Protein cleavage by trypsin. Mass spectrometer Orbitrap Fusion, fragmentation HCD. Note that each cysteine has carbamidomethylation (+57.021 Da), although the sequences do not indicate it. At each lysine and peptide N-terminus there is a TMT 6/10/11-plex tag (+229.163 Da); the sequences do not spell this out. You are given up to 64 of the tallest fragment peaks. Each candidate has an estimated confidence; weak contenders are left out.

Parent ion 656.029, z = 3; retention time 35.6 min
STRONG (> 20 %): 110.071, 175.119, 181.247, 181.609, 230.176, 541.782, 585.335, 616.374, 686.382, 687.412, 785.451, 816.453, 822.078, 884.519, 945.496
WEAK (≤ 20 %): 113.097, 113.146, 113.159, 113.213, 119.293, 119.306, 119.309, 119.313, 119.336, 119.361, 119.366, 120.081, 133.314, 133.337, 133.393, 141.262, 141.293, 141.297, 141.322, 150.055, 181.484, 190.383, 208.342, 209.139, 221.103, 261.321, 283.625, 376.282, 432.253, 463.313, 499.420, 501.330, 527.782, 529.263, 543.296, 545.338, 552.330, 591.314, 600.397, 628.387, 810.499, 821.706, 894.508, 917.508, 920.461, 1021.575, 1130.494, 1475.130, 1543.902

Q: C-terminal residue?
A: Arginine (R)

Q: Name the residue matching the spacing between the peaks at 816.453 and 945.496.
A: Gap of 129.043 observed, consistent with residue mass 129.043 for glutamine (Q) with deamidation.

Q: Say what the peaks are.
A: 110.071 is immonium H, 175.119 is y1, 432.253 is b2, 541.782 is b8++, 545.338 is b3, 585.335 is y5, 591.314 is b9++, 616.374 is b4, 686.382 is y6, 687.412 is b5, 785.451 is y7, 816.453 is b6, 884.519 is y8, 945.496 is b7, 1021.575 is y9

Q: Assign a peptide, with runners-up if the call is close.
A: AMLAAEQ(deam)HVVTPALER (99%)

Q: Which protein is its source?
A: Glycerol dehydrogenase (gldA, P0A9S5), residues 217 to 232.

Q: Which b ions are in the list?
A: b2, b3, b4, b5, b6, b7, b8 and b9.

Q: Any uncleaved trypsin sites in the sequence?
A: No, none.

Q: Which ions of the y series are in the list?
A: y1, y5, y6, y7, y8 and y9.